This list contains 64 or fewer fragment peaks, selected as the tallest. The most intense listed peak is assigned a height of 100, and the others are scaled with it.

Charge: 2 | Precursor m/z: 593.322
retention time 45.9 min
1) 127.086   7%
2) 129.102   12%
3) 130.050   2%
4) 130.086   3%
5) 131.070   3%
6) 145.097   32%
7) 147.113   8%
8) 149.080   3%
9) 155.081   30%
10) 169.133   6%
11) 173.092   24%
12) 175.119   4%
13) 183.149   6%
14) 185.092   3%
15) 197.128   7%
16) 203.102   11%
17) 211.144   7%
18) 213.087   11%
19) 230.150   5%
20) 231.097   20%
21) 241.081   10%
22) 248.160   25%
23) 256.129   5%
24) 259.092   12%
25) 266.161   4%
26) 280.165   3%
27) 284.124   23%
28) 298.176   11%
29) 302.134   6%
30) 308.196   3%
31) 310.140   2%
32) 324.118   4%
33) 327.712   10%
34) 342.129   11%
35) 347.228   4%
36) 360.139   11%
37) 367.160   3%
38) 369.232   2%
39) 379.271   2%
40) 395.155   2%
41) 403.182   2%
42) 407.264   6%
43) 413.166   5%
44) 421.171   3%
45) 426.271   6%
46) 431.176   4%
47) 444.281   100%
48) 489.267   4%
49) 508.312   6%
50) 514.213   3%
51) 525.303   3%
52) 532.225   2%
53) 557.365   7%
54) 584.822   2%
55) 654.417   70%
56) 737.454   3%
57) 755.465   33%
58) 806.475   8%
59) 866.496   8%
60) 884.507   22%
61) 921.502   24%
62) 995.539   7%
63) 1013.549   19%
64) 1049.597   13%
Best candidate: ATEETPLPVTK
Match probability: 99%
Not ruled out: -
Modified residues: none | Matched intensity: 86% | Cleavages seen: 9 of 10 | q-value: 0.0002 | Protein: Uncharacterized protein (MARPO_0081s0068, A0A2R6WKH0) | Taxon: Marchantia polymorpha | Neutral mass: 1184.629 Da | Termini: one end was not made by the enzyme
Assigned peaks: y1 +K at 147.113, y2 +T at 248.160, y3 +V at 347.228, y4 +P at 444.281, y5 +L at 557.365, y6 +P at 654.417, y6++ at 327.712, y7 +T at 755.465, y8 +E at 884.507, y9 +E at 1013.549, b2 +AT at 173.092, b3 +E at 302.134, b4 +E at 431.176, b5 +T at 532.225, y1-H2O at 129.102, y1-NH3 at 130.086, y2-H2O at 230.150, y4-H2O at 426.271, y7-H2O at 737.454, y7-H2O++ at 369.232, y8-H2O at 866.496, y9-H2O at 995.539, b2-H2O at 155.081, b3-H2O at 284.124, b4-H2O at 413.166, b5-H2O at 514.213, a2 at 145.097, a4 at 403.182, internal PV-CO at 169.133, internal PL-CO at 183.149, internal PV at 197.128, internal TE-CO at 203.102, internal PL at 211.144, internal TE-H2O at 213.087, internal TE at 231.097, internal EE-H2O at 241.081, internal EE at 259.092, internal PVT-H2O at 280.165, internal PVT at 298.176, internal PLP at 308.196, internal TEE-H2O at 342.129, internal TEE at 360.139, internal PLPV at 407.264, internal PLPVT at 508.312

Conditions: The sample originates from Marchantia polymorpha. Peptides were generated by digestion with trypsin. Fragmentation by HCD; spectra measured on Orbitrap Exploris 480.